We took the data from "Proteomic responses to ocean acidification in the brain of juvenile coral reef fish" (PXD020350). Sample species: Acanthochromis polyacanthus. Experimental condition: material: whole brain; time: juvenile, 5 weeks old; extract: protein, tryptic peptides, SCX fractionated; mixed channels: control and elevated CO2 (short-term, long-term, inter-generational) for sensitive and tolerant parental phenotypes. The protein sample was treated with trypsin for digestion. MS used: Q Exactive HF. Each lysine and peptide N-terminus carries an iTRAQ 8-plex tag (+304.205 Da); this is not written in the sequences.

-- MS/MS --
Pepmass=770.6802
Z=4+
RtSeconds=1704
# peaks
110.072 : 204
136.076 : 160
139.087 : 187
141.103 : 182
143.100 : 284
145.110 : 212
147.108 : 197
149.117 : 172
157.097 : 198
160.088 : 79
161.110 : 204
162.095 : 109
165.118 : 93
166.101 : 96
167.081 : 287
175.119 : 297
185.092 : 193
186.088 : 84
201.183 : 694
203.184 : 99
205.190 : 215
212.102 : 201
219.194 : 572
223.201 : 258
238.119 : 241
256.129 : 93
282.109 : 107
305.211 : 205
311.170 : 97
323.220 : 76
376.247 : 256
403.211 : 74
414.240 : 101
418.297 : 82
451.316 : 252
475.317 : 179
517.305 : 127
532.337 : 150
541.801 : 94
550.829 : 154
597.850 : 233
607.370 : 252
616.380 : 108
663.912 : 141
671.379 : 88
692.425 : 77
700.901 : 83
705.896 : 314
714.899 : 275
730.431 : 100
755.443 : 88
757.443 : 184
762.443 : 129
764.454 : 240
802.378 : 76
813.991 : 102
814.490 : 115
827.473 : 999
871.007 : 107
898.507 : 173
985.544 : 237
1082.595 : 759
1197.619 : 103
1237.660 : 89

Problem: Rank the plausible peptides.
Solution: YKEALLGSGVNAADPSAPNVQLTR
How sure: confident
Next best: n/a

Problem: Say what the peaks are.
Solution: {"827.473": "y7", "1082.595": "y10", "175.119": "y1", "607.370": "b5++", "238.119": "int(PSA-H2O)", "764.454": "b9++", "985.544": "y9", "305.211": "tag ion", "898.507": "y8", "136.076": "immonium Y", "550.829": "b4++", "663.912": "b6++", "517.305": "y4", "814.490": "b10++ isotope", "616.380": "y5", "871.007": "b11++", "1197.619": "y11", "813.991": "b10++", "414.240": "y7++", "730.431": "y6", "311.170": "int(PNV)", "541.801": "y10++", "256.129": "int(PSA)", "755.443": "b9-H2O++", "692.425": "b7++"}

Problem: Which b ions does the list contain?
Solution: b4, b5, b6, b7, b9, b10 and b11.